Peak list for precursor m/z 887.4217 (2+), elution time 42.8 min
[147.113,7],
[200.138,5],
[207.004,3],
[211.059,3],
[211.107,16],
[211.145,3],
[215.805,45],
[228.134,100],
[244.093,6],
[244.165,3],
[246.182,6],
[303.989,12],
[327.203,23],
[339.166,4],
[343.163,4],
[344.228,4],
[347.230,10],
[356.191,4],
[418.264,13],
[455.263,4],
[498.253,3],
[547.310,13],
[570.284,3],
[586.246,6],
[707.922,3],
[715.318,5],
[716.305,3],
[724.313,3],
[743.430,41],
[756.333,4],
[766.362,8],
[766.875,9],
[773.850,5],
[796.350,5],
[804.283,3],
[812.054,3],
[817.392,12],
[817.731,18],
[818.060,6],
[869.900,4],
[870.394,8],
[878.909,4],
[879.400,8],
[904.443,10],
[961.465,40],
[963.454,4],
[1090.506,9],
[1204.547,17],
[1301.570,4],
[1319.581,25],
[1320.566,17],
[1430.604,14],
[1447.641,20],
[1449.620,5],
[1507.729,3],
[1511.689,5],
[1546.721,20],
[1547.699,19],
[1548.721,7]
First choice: no reliable match
Measured neutral mass: 1772.829 Da

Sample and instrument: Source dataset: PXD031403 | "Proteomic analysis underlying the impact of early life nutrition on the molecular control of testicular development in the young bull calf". Derived from Bos taurus. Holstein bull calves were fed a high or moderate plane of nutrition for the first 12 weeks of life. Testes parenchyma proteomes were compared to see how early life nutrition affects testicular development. Recorded for this sample: material: testes parenchyma. Protein digestion was performed with trypsin. The mass spectrometer used was Q Exactive, with HCD as the fragmentation method.